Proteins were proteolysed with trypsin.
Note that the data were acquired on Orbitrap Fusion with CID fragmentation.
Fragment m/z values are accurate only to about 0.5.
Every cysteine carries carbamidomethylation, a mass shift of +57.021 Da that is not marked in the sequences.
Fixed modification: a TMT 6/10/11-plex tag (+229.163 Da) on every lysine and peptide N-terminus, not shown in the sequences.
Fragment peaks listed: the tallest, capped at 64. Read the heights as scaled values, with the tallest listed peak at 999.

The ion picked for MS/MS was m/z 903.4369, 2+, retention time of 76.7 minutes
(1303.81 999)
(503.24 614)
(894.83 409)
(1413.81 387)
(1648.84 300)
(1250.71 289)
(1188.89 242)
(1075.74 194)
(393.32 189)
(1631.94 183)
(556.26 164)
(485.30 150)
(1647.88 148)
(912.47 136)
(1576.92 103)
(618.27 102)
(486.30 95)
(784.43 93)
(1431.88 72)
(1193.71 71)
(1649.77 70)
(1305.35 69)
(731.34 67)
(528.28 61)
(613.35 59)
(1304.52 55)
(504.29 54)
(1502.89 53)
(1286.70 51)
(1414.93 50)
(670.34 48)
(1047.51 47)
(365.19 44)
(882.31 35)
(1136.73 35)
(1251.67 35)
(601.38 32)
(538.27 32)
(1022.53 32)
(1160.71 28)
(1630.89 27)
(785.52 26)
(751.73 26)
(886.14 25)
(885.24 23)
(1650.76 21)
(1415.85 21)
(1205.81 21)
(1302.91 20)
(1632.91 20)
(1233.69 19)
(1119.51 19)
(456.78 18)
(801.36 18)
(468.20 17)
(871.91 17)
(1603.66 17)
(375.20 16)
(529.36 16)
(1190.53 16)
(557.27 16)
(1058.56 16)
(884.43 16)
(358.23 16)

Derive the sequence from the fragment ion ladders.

The precursor appears at m/z 903.4369 with charge 2+; its neutral mass is 1804.859 Da.

y series, C-terminal residue first, counted from water plus a proton (19.018):
y ion 503.24: +484.22 = a gap, not read here
y ion 618.27: +115.03 = D
y ion 731.34: +113.07 = L/I
y ion 1022.53: +291.19 = a gap consistent with C(+57.02) + M, or Q + Y
y ion 1136.73: +114.20 = N
y ion 1193.71: +56.98 = G
y ion 1250.71: +57.00 = G
y ion 1413.81: +163.10 = Y
What is left from the last y ion to MH+: 392.06 = Y with the terminal +229.16

b series, N-terminal residue first, counted from a proton (1.007):
b1 393.32: +392.31 = Y with the terminal +229.16
b2 556.26: +162.94 = Y
b3 613.35: +57.09 = G
b4 670.34: +56.99 = G
b5 784.43: +114.09 = N
b6 912.47: +128.04 = Q
b7 1075.74: +163.27 = Y
b8 1188.89: +113.15 = L/I
b9 1303.81: +114.92 = D
b10 1431.88: +128.07 = Q
b11 1502.89: +71.01 = A
b12 1631.94: +129.05 = E
Difference between MH+ less water and the last b ion: 155.92 = R

The peptide matched here is YYGGNQYIDQAER; its mass is calculated as 1804.858 Da. The masses do not tell L from I, so that choice is not read from the ladders.

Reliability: 99%
Ion assignments: y(4) (503.24) | y(5) (618.27) | y(6) (731.34) | y(8) (1022.53) | y(9) (1136.73) | y(10) (1193.71) | y(11) (1250.71) | y(12) (1413.81) | b(1) (393.32) | b(2) (556.26) | b(3) (613.35) | b(4) (670.34) | b(5) (784.43) | b(6) (912.47) | b(7) (1075.74) | b(8) (1188.89) | b(9) (1303.81) | b(10) (1431.88) | b(11) (1502.89) | b(12) (1631.94) | y(4)-H2O (485.30) | y(5)-NH3 (601.38) | b(2)-H2O (538.27) | b(9)-NH3 (1286.70) | a(1) (365.19) | a(2) (528.28) | a(8) (1160.71) | p-H2O^2+ (894.83) | y(4) isotope (504.29) | b(2) isotope (557.27) | b(5) isotope (785.52) | y(11) isotope (1251.67) | y(12) isotope (1414.93) | b(12) isotope (1632.91)